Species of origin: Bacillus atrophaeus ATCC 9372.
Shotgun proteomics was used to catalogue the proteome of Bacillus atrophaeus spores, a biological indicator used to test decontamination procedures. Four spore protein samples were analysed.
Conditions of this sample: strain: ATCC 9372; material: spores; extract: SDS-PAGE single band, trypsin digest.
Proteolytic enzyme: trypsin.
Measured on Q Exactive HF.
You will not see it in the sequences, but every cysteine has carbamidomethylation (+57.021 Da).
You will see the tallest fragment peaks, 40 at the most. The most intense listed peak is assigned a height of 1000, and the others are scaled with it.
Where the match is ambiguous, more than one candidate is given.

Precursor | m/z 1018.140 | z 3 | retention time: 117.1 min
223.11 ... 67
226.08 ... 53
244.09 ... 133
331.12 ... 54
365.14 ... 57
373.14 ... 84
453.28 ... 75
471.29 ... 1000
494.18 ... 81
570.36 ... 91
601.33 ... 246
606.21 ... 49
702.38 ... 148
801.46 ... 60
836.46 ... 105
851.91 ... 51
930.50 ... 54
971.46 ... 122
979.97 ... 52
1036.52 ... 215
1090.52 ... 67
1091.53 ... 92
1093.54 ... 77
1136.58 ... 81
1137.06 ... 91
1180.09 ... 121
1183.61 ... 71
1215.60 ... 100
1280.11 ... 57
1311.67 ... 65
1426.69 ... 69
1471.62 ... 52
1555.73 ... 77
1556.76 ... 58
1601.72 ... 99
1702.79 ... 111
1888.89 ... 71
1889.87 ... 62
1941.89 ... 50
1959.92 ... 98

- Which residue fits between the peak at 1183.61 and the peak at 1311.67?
  The difference is 128.06, which corresponds to glutamine (Q), residue mass 128.06.

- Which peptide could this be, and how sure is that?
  {"YSNEEASSIIQQFEDQFAEHEVPGIGK": "99%"}

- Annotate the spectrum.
  223.11 [a2]; 226.08 [int(NE-H2O)]; 244.09 [int(NE)]; 331.12 [int(SNE)]; 365.14 [b3]; 373.14 [int(NEE)]; 471.29 [y5]; 494.18 [b4]; 570.36 [y6]; 606.21 [b5-NH3]; 836.46 [y8]; 851.91 [y15++]; 971.46 [y17-NH3++]; 979.97 [y17++]; 1036.52 [y18++]; 1136.58 [y20++]; 1180.09 [y21++]; 1183.61 [y11]; 1215.60 [y22++]; 1280.11 [y23++]; 1311.67 [y12]; 1426.69 [y13]; 1555.73 [y14]; 1702.79 [y15]; 1941.89 [y17-NH3]